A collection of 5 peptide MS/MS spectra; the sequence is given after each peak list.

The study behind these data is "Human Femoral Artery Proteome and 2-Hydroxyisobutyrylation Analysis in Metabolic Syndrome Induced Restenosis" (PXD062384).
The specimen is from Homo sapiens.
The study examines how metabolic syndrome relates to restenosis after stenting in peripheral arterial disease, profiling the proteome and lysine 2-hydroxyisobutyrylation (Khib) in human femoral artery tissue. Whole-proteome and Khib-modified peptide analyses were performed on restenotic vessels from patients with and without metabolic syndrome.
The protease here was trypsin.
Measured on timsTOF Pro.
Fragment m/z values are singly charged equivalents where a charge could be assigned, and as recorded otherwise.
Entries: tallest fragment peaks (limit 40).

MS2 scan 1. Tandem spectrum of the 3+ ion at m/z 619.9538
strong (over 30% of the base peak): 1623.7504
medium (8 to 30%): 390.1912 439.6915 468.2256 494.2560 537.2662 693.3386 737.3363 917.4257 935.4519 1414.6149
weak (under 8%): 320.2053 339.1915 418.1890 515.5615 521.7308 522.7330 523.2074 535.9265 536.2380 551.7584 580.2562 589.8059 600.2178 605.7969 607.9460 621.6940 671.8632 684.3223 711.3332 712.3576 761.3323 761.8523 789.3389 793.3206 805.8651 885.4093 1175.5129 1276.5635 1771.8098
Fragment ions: y4 = 390.19 | y5 +F = 537.27 | y6 +F = 684.32 | y8 +NS = 885.41 | y11 +FDE = 1276.56 | y14 +PLH = 1623.75 | b13-H2O++ = 761.33
Sequence: SFPLHFDENSFFAGDK (probable)

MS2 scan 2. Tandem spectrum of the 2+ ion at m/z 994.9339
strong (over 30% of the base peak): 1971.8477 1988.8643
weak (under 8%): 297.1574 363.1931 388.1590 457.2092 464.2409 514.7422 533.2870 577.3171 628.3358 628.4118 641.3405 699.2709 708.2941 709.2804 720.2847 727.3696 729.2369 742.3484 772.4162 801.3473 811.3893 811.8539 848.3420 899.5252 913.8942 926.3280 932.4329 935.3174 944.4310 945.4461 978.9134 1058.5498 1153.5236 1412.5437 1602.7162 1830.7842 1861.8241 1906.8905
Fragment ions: y3 +SEK = 363.19 | y4 +T = 464.24 | y5 +L = 577.32 | y14++ = 801.35 | b3 +QC(+57.02)V = 388.16 | b12 = 1412.54 | b6-NH3 = 720.28 | b7-NH3 = 848.34 | p = 1988.86
Sequence: QC(+57.02)VPHDQC(+57.02)AC(+57.02)GVLTSEK (probable)

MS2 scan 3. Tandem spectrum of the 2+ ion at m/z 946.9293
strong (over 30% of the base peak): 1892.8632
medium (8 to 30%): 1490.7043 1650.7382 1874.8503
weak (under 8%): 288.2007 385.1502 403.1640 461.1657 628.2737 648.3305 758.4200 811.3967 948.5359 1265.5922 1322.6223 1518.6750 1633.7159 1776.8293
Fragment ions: y2 +LR = 288.20 | y6 = 648.33 | y7 +Y = 811.40 | y11 = 1265.59 | y12 +G = 1322.62 | y14 +PA = 1490.70 | y15 +C(+57.02) = 1650.74 | b3 +EIC(+57.02) = 403.16 | b6 +PAG = 628.27 | y15-NH3 = 1633.72 | b3-H2O = 385.15 | p = 1892.86
Sequence: EIC(+57.02)PAGPGYHYSASDLR (probable)

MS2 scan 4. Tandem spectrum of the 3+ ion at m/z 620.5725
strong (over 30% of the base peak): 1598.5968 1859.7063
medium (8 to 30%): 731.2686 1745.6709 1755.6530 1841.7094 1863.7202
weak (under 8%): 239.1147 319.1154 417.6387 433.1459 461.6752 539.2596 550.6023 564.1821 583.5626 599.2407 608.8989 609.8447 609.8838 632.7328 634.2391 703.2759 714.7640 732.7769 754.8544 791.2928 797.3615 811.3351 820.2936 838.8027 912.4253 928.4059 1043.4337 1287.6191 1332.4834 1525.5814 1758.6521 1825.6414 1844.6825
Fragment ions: y9 = 1332.48 | y10++ +E = 731.27 | y11 +H = 1598.60 | y12 +F = 1745.67 | b11 = 1525.58 | y3-NH3 = 433.15 | y11-NH3++ = 791.29 | b9-NH3++ = 632.73 | p = 1859.71
Sequence: NFHENC(+57.02)YRC(+57.02)EDC(+57.02)R (probable)

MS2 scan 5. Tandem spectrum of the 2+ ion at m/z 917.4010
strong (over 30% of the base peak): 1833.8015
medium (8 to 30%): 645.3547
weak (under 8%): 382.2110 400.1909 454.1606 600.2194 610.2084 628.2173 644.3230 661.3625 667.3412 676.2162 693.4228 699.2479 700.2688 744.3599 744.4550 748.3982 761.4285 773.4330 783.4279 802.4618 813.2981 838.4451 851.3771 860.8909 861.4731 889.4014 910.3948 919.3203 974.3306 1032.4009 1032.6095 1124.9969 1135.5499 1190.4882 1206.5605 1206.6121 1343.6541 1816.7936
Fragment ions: y6 = 661.36 | y7 +S = 748.40 | y8 +L = 861.47 | y10 +NC(+57.02) = 1135.55 | y11 +A = 1206.61 | y12 +H = 1343.65 | b6 = 628.22 | b7 +A = 699.25 | b8 +N = 813.30 | y15-H2O++ = 851.38 | b6-H2O = 610.21 | a6 = 600.22 | p = 1833.80
Sequence: GGC(+57.02)SEHANC(+57.02)LSTGLNTR (probable)